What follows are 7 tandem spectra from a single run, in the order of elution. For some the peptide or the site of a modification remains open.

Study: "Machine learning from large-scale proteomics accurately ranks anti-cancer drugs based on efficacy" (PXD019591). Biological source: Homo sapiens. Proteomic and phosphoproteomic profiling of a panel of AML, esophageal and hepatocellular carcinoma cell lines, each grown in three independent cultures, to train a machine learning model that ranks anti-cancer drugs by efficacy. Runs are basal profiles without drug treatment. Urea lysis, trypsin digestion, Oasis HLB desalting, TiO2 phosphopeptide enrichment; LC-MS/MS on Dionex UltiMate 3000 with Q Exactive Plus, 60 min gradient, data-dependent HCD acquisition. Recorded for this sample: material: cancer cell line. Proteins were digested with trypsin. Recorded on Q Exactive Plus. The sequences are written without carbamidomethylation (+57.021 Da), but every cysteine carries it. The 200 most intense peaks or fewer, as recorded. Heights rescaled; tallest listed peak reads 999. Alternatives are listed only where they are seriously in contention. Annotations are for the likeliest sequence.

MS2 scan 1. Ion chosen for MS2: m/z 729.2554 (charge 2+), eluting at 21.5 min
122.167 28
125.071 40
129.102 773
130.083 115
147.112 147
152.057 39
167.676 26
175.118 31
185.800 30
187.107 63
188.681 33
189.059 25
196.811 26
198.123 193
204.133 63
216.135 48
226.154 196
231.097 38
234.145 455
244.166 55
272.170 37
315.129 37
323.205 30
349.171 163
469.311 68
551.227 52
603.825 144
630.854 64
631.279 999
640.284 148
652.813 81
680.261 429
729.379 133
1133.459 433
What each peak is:
* 129.10 = y1-H2O
* 234.15 = y2
* 680.26 = y6
* 198.12 = b2-H3PO4
* 349.17 = y3
* 147.11 = y1
* 130.08 = y1-NH3
* 551.23 = y5
* 216.14 = y2-H2O
Match: KS[+79.9663]LS[+79.9663]DSESDDSK
Conf.: 0.45
Next best: KS[+79.9663]LSDS[+79.9663]ESDDSK (confidence 0.40); KSLS[+79.9663]DS[+79.9663]ESDDSK (confidence 0.10)
The peaks do not settle the modification site.
Protein: Chromobox protein homolog 3 (CBX3, Q13185)

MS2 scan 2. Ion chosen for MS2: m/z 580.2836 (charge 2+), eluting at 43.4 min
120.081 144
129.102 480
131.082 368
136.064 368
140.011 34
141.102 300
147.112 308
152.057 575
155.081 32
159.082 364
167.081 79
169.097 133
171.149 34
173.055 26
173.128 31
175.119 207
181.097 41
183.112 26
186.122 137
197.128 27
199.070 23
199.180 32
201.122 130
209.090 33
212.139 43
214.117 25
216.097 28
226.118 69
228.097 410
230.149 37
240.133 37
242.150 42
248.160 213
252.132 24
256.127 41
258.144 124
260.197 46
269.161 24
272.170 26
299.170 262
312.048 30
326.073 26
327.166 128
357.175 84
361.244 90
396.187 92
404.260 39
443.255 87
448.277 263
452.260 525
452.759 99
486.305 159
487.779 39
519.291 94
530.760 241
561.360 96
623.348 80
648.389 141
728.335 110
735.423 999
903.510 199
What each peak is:
* 735.42 = y7
* 452.26 = y9-H3PO4++
* 129.10 = y1-H2O
* 228.10 = b3-H3PO4
* 131.08 = a2
* 147.11 = y1
* 448.28 = y4
* 248.16 = y2
* 903.51 = y9-H3PO4
* 648.39 = y6
* 201.12 = internal-SI
* 327.17 = b4-H3PO4
* 452.76 = y9-H3PO4++ iso1
* 561.36 = y5
* 361.24 = y3
* 487.78 = y10-H3PO4++
* 230.15 = y2-H2O
* 173.13 = internal-SI-CO
* 326.07 = b3
* 183.11 = internal-SI-H2O
Match: SAS[+79.9663]VSSISLTK
Conf.: 0.99
Modifications: phosphorylation on S3 | Molecular formula: C45H83N12O21P | Monoisotopic mass: 1158.5533 Da | Protein: Son of sevenless homolog 1 (SOS1, Q07889)

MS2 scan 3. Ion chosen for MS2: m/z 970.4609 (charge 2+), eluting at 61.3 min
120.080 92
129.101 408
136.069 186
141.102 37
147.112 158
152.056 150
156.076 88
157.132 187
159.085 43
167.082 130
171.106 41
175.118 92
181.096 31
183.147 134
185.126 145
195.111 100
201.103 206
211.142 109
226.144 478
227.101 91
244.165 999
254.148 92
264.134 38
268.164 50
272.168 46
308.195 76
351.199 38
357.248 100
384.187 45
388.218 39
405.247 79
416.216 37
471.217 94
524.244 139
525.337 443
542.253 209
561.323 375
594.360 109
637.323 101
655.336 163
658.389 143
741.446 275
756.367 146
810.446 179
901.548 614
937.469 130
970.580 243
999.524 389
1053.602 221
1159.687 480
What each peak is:
* 244.17 = y2
* 901.55 = y9-H3PO4
* 525.34 = y5
* 129.10 = y1-H2O
* 999.52 = y9
* 542.25 = b7-H3PO4
* 157.13 = a2
* 655.34 = b8-H3PO4
* 147.11 = y1
* 185.13 = b2
* 183.15 = internal-PL-CO
* 211.14 = internal-PL
* 594.36 = y6-H3PO4
* 357.25 = y3
* 195.11 = internal-PP
* 254.15 = b3-H2O
* 308.20 = internal-PPL
* 388.22 = a5
* 416.22 = b5
Match: ALSSGGS[+79.9663]ITSPPLS[+79.9663]PALPK
Conf.: 0.45
Next best: ALSSGGSITS[+79.9663]PPLS[+79.9663]PALPK (confidence 0.30); ALSSGGSIT[+79.9663]SPPLS[+79.9663]PALPK (confidence 0.10); ALS[+79.9663]SGGSITSPPLS[+79.9663]PALPK (confidence 0.10)
The peaks do not settle the modification site.
Protein: GRB10-interacting GYF protein 2 (GIGYF2, Q6Y7W6)

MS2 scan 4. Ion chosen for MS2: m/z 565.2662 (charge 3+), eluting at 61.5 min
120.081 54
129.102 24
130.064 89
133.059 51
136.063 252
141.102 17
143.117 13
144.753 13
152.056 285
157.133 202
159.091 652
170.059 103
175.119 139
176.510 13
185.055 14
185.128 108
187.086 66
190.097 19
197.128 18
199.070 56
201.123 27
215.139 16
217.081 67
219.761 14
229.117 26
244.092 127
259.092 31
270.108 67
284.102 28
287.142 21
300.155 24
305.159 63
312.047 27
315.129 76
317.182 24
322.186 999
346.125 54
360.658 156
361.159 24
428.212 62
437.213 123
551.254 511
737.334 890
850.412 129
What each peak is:
* 322.19 = y2
* 737.33 = y5
* 159.09 = immonium W
* 551.25 = y4
* 157.13 = a2
* 360.66 = y5-NH3++
* 175.12 = y1
* 850.41 = y6
* 244.09 = internal-DQ
* 437.21 = y3
* 185.13 = b2
* 315.13 = internal-DQA
* 217.08 = internal-SE
* 305.16 = y2-NH3
* 428.21 = b4
* 199.07 = internal-SE-H2O
* 120.08 = immonium F
* 346.13 = internal-SEE
* 259.09 = internal-EE
* 201.12 = internal-LD-CO
* 229.12 = internal-LD
* 300.16 = b3
* 361.16 = y5-NH3++ iso1
Match: ALDQASEEIWNDFR
Conf.: 0.99
Modifications: none | Molecular formula: C74H108N20O26 | Monoisotopic mass: 1692.7744 Da | Protein: Methionine aminopeptidase 2 (METAP2, P50579)

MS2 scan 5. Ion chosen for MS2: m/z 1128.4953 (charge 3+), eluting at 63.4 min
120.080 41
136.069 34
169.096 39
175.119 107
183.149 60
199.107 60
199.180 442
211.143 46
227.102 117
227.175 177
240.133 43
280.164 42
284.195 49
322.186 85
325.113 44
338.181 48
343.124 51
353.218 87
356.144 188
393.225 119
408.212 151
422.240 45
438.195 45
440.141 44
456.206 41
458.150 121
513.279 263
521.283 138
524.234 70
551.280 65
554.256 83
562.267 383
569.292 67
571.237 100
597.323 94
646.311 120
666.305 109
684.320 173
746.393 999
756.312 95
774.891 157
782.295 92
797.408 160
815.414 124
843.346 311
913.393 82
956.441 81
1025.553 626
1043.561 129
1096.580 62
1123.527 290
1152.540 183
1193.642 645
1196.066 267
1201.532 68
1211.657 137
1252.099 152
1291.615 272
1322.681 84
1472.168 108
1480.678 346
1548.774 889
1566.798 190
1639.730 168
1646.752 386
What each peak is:
* 746.39 = y6
* 1548.77 = y14-H3PO4
* 1193.64 = y11-H3PO4
* 1025.55 = y9-H3PO4
* 199.18 = a2
* 1646.75 = y14
* 562.27 = y9++
* 1123.53 = y9
* 1291.62 = y11
* 1196.07 = y22-H3PO4++
* 513.28 = y9-H3PO4++
* 356.14 = internal-PEE
* 1152.54 = y21-H3PO4++
* 227.18 = b2
* 684.32 = b7-H3PO4
* 1639.73 = b16-H3PO4
* 797.41 = b8-H3PO4
* 774.89 = y14-H3PO4++
* 408.21 = y7-H3PO4++
* 521.28 = y4
* 815.41 = y7-H3PO4
* 646.31 = y11++
* 393.23 = y3
* 227.10 = internal-PE
* 175.12 = y1
* 597.32 = y11-H3PO4++
* 782.30 = b7
* 353.22 = b4-H2O
* 322.19 = y2
* 1322.68 = y12-H3PO4
* 913.39 = y7
* 524.23 = internal-PEEPA
* 1201.53 = y21++
* 569.29 = b6-H3PO4
* 1096.58 = y10-H3PO4
* 183.15 = internal-LP-CO
* 199.11 = internal-PE-CO
* 284.20 = b3
* 338.18 = internal-SHL
* 211.14 = internal-LP
* 120.08 = immonium F
* 169.10 = internal-PA
Match: LLGSS[+79.9663]EDLSSDSESHLPEEPAPLS[+79.9663]PQQAFR
Conf.: 0.55
Next best: LLGS[+79.9663]SEDLSSDSESHLPEEPAPLS[+79.9663]PQQAFR (confidence 0.40)
The peaks do not settle the modification site.
Protein: TBC1 domain family member 1 (TBC1D1, Q86TI0)

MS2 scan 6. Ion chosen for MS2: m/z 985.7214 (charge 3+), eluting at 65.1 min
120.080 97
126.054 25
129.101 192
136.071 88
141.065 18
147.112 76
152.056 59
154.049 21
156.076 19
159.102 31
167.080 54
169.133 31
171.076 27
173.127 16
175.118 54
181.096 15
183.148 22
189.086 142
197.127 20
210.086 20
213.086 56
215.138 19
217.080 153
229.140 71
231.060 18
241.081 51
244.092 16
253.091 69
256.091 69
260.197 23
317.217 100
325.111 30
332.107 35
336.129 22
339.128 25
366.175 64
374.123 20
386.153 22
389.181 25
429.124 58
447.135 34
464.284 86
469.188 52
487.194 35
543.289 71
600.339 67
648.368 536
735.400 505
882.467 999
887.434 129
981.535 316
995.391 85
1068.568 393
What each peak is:
* 882.47 = y8
* 648.37 = y6
* 735.40 = y7
* 1068.57 = y10
* 981.54 = y9
* 129.10 = y1-H2O
* 217.08 = b2
* 189.09 = a2
* 317.22 = y3
* 120.08 = immonium F
* 464.28 = y4
* 995.39 = b9
* 147.11 = y1
* 429.12 = b4-H2O
* 332.11 = b3
* 447.14 = b4
* 389.18 = internal-PSFG
* 260.20 = y2
* 231.06 = internal-DD
* 244.09 = internal-NE
Match: SEDDSAKFDS[+79.9663]NEEDS[+79.9663]ASVFSPSFGLK
Conf.: 0.80
Next best: SEDDS[+79.9663]AKFDS[+79.9663]NEEDSASVFSPSFGLK (confidence 0.10); SEDDS[+79.9663]AKFDSNEEDS[+79.9663]ASVFSPSFGLK (confidence 0.05)
The peaks do not settle the modification site.
Protein: DNA topoisomerase 2-beta (TOP2B, Q02880)

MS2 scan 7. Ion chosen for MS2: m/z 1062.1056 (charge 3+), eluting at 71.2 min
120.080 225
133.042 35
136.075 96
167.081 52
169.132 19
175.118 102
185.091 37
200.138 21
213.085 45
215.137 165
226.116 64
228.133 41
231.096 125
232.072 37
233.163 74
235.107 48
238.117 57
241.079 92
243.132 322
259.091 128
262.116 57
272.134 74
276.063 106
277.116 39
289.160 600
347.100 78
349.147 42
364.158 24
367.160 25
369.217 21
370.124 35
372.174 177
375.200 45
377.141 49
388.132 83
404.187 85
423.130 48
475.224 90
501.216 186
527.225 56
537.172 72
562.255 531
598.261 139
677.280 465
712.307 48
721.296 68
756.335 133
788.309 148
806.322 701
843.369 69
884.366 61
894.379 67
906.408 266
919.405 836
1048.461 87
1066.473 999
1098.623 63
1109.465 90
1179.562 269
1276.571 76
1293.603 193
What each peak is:
* 1066.47 = y9
* 919.41 = y8
* 806.32 = y7
* 289.16 = y2
* 562.26 = y5
* 677.28 = y6
* 243.13 = b2
* 1179.56 = y10
* 120.08 = immonium F
* 1293.60 = y11
* 501.22 = b4
* 372.17 = b3
* 215.14 = a2
* 788.31 = y7-H2O
* 756.34 = b7
* 259.09 = internal-EE
* 231.10 = internal-EE-CO
* 276.06 = internal-CD
* 175.12 = y1
* 136.08 = immonium Y
* 241.08 = internal-EE-H2O
* 475.22 = y4
* 1048.46 = y9-H2O
* 404.19 = y3
* 388.13 = internal-EEE
* 347.10 = internal-ACD
* 1276.57 = y11-NH3
* 272.13 = y2-NH3
* 537.17 = internal-CDFN
* 843.37 = b8
* 226.12 = internal-PQ
* 262.12 = internal-FN
* 238.12 = y4++
* 167.08 = internal-PS-H2O
* 377.14 = internal-DFN
* 235.11 = internal-YA
* 423.13 = internal-CDF
* 375.20 = internal-FNL
* 228.13 = internal-NL
* 232.07 = internal-AC
* 185.09 = internal-PS
* 370.12 = internal-EEE-H2O
* 133.04 = immonium C(cam)
* 200.14 = internal-NL-CO
Match: LEEEPSASS[+79.9663]PQYACDFNLFLEDSADNR
Conf.: 0.85
Next best: LEEEPSASSPQY[+79.9663]ACDFNLFLEDSADNR (confidence 0.10)
The peaks do not settle the modification site.
Modifications: phosphorylation on S9 | Molecular formula: C132H195N34O54PS | Monoisotopic mass: 3183.3016 Da | Protein: DNA excision repair protein ERCC-6-like (ERCC6L, Q2NKX8)